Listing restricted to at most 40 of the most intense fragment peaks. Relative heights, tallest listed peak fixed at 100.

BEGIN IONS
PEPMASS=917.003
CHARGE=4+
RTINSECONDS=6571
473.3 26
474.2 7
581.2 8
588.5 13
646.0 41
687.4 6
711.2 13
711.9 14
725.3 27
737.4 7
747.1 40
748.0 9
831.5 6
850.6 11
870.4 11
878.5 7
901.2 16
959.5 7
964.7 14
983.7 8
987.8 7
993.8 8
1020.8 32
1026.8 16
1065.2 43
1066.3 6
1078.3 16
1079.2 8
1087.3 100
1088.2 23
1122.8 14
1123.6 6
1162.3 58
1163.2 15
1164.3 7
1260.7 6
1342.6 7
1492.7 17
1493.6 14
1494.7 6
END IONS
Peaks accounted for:
y2: 473.3
y2 M+1: 474.2
y3: 588.5
b10 2+: 646.0
y4: 687.4
y17 3+: 725.3
b12 2+: 747.1
y12 2+: 850.6
y21 3+: 878.5
b16-H2O 2+: 901.2
b17 2+: 983.7
y17-H2O 2+: 1078.3
y17 2+: 1087.3
y18 2+: 1122.8
b18 2+: 1162.3
y11: 1342.6
b12: 1492.7
b12 M+1: 1493.6
Matches: {"(+229.16)-YPAAVSTLEEMAPGTAFK(+229.16)PVIGDSSVDPK(+229.16)": 0.90}
Mods: a TMT 6/10/11-plex tag on the N-terminus, a TMT 6/10/11-plex tag on K18 and a TMT 6/10/11-plex tag on K29
Formula: C157[13C]12H269N34[15N]3O50S
Theoretical neutral mass: 3663.9678 Da
Backbone bonds with an ion: 9 of 28

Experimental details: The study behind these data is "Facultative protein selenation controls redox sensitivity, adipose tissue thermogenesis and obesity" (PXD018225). Species sampled: Mus musculus. Peptides were generated by digestion with trypsin. Peptides were fragmented with CID and the spectra were recorded on LTQ Orbitrap Velos. Fragment masses are of low resolution, good to about 0.5 m/z.